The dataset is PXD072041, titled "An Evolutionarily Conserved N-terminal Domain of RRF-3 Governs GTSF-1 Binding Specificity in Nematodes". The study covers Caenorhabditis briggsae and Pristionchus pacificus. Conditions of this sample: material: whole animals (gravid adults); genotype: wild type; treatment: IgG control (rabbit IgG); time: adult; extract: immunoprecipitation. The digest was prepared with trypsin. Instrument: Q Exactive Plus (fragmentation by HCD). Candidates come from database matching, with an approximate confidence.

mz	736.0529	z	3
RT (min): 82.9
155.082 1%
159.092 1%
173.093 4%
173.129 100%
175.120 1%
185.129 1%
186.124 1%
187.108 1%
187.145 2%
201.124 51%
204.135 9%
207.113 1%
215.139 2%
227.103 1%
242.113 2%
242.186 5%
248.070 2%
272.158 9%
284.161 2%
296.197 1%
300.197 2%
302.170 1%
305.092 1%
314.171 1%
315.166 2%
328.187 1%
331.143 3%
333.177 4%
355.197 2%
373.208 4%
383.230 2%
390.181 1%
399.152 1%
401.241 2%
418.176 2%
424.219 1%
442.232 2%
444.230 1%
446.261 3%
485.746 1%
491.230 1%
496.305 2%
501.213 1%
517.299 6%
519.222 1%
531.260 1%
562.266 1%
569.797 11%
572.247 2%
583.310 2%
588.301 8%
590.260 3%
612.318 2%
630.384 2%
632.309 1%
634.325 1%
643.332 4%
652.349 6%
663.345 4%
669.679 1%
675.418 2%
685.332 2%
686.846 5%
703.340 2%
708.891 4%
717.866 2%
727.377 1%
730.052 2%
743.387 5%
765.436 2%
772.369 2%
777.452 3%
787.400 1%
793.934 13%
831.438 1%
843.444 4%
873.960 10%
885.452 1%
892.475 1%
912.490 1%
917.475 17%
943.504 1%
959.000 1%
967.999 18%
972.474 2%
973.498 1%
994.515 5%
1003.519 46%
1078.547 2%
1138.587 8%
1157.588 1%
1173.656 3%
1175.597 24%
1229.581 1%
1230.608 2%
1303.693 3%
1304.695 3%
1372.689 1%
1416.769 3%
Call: SIATSC[Carbamidomethyl]GILKPGEDFIALEGK, probability 0.99
Modified residues: carbamidomethylation on C6; Chemical formula: C97H160N24O32S; Precursor error: +0.8 ppm; Cleavages seen: 16 of 20; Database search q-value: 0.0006; Species: Pristionchus pacificus; Observed mass: 2205.137 Da; Stretches of unproven order: S1-I2, C6-G7, G12-E13, G20-K21
Ions assigned:
204.135,y2
333.177,y3
446.261,y4
517.299,y5
630.384,y6
777.452,y7
892.475,y8
1078.547,y10
1175.597,y11
588.301,y11(2+)
1303.693,y12
652.349,y12(2+)
1416.769,y13
708.891,y13(2+)
765.436,y14(2+)
873.960,y16(2+)
917.475,y17(2+)
967.999,y18(2+)
1003.519,y19(2+)
201.124,b2
272.158,b3
373.208,b4
186.124,y2-H2O
187.108,y2-NH3
315.166,y3-H2O
531.260,y10-NH3(2+)
1157.588,y11-H2O
959.000,y18-H2O(2+)
994.515,y19-H2O(2+)
355.197,b4-H2O
442.232,b5-H2O
772.369,b8-H2O
885.452,b9-H2O
173.129,a2
730.052,parent-H2O(3+)
155.082,internal-PG
173.093,internal-AT
185.129,internal-IA
242.186,internal-LK
248.070,internal-SC[Carbamidomethyl]
305.092,internal-SC[Carbamidomethyl]G
314.171,internal-ALE
331.143,internal-C[Carbamidomethyl]GI
399.152,internal-PGED
418.176,internal-SC[Carbamidomethyl]GI
444.230,internal-C[Carbamidomethyl]GIL
1304.695,y12 isotope